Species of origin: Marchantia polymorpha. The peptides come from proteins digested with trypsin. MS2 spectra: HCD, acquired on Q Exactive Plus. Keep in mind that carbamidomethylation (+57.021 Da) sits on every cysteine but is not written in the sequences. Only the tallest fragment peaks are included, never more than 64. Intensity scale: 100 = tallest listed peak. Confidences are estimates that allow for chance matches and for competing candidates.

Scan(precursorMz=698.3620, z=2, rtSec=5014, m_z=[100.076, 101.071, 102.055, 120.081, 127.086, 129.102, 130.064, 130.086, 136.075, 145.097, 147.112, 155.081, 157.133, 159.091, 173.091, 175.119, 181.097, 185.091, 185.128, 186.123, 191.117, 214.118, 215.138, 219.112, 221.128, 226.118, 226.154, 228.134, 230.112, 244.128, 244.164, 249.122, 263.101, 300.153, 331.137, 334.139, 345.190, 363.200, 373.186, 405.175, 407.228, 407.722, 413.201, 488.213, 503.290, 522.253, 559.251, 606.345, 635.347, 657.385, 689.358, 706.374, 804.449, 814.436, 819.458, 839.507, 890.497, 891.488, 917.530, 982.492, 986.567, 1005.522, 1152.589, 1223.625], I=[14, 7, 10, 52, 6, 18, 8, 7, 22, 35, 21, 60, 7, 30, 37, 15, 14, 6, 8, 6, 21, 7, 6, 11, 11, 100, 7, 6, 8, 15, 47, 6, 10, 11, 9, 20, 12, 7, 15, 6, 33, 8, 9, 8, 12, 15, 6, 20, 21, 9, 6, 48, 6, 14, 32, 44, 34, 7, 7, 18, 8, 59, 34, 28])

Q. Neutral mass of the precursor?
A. The expression (m/z − 1.00728) × 2 evaluates to 1394.709 Da.

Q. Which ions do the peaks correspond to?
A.
147.112 y(1) +K
244.164 y(2) +P
407.228 y(3) +Y
522.253 y(4) +D
706.374 y(6) +AL
819.458 y(7) +L
890.497 y(8) +A
1005.522 y(9) +D
1152.589 y(10) +F
1223.625 y(11) +A
173.091 b(2) +AT
244.128 b(3) +A
129.102 y(1)-H2O
130.086 y(1)-NH3
226.154 y(2)-H2O
155.081 b(2)-H2O
226.118 b(3)-H2O
373.186 b(4)-H2O
488.213 b(5)-H2O
559.251 b(6)-H2O
145.097 a(2)
689.358 parent-H2O++
157.133 int. AL-CO
185.128 int. AL
191.117 int. AF-CO
219.112 int. AF
263.101 int. FD
300.153 int. DAL
334.139 int. AFD
405.175 int. AFDA
120.081 immonium F
136.075 immonium Y

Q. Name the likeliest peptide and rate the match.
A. ATAFDALALDYPK
Certainty: confident
Lower-ranked matches: none close

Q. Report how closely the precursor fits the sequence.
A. We calculate m/z 698.3614, so the error is +0.9 ppm.

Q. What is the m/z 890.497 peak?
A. The peak at m/z 890.497 is assigned to y(8), which represents the last 8 residues (ALALDYPK), charge 1+.